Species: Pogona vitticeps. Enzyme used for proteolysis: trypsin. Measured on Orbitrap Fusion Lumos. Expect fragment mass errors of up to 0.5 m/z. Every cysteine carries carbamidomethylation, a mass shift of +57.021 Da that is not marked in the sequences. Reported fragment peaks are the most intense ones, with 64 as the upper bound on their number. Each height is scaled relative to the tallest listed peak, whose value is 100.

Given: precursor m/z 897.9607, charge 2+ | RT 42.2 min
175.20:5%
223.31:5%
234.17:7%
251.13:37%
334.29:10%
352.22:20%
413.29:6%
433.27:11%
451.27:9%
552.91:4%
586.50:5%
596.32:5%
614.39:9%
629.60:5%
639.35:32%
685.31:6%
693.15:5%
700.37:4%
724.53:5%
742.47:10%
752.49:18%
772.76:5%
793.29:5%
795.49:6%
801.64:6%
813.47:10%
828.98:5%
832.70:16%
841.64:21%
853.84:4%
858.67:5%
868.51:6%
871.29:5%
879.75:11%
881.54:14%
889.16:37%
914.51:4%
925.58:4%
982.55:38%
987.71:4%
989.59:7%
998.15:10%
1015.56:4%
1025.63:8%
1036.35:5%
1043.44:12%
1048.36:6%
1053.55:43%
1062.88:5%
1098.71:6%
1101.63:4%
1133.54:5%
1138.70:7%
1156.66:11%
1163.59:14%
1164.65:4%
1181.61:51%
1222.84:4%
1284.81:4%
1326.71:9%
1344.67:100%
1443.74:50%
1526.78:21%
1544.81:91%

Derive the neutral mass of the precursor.
Subtract 1.00728 from the m/z and multiply the result by 2: 1793.907 Da.

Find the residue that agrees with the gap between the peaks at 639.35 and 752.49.
It works out to 113.14, which fits leucine or isoleucine (L/I) (residue mass 113.08).

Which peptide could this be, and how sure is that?
* LHTVYQATELPETHR (prob. 0.99)

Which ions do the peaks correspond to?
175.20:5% [y1]
223.31:5% [a2]
234.17:7% [b2-17]
251.13:37% [b2]
334.29:10% [b3-18]
352.22:20% [b3]
413.29:6% [y3]
433.27:11% [b4-18]
451.27:9% [b4]
552.91:4% [none]
586.50:5% [a5]
596.32:5% [b5-18]
614.39:9% [b5]
629.60:5% [none]
639.35:32% [y5]
685.31:6% [none]
693.15:5% [none]
700.37:4% [none]
724.53:5% [b6-18]
742.47:10% [b6]
752.49:18% [y6]
772.76:5% [none]
793.29:5% [none]
795.49:6% [b7-18]
801.64:6% [none]
813.47:10% [b7]
828.98:5% [none]
832.70:16% [y14-18^2+]
841.64:21% [y14^2+]
853.84:4% [none]
858.67:5% [none]
868.51:6% [none]
871.29:5% [none]
879.75:11% [none]
881.54:14% [y7]
889.16:37% [precursor-18^2+]
914.51:4% [b8]
925.58:4% [none]
982.55:38% [y8]
987.71:4% [none]
989.59:7% [none]
998.15:10% [none]
1015.56:4% [a9]
1025.63:8% [b9-18]
1036.35:5% [none]
1043.44:12% [b9]
1048.36:6% [none]
1053.55:43% [y9]
1062.88:5% [none]
1098.71:6% [none]
1101.63:4% [none]
1133.54:5% [none]
1138.70:7% [b10-18]
1156.66:11% [b10]
1163.59:14% [y10-18]
1164.65:4% [none]
1181.61:51% [y10]
1222.84:4% [none]
1284.81:4% [none]
1326.71:9% [y11-18]
1344.67:100% [y11]
1443.74:50% [y12]
1526.78:21% [y13-18]
1544.81:91% [y13]

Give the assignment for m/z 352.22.
The peak at m/z 352.22 is assigned to b3, which represents the first 3 residues (LHT), charge 1+.

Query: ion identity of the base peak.
The peak at m/z 1344.67 belongs to y11, i.e. the last 11 residues (YQATELPETHR), charge 1+.

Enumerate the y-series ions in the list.
y1, y3, y5, y6, y7, y8, y9, y10, y11, y12, y13 and y14.

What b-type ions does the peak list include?
b2, b3, b4, b5, b6, b7, b8, b9 and b10.